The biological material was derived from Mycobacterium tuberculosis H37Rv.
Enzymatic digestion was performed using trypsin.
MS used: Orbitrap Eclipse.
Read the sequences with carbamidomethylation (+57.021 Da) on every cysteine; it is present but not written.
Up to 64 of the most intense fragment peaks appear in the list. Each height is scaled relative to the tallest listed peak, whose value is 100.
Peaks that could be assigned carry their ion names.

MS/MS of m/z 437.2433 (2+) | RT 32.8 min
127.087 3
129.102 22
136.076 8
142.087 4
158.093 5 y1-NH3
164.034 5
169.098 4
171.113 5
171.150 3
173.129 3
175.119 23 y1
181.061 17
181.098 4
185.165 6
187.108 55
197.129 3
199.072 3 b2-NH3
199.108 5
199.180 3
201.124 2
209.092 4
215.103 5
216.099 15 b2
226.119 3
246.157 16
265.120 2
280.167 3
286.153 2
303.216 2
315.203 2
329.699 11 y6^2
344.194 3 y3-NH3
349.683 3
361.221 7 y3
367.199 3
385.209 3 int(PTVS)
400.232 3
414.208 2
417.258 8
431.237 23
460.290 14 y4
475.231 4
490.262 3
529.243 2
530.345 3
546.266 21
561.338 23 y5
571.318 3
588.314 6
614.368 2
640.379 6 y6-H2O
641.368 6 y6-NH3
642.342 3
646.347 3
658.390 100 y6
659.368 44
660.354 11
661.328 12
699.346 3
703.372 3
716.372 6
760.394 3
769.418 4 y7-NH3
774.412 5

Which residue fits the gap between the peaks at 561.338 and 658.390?
The step is 97.052; proline (P) has residue mass 97.053 and matches it.

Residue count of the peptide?
Length: 8 residues.

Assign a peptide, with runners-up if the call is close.
1. SQPTVSVR: near certain

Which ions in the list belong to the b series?
b2.

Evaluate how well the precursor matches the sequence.
Compared with the calculated m/z (437.2431), the error amounts to +0.5 ppm.

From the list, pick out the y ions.
y1, y3, y4, y5 and y6.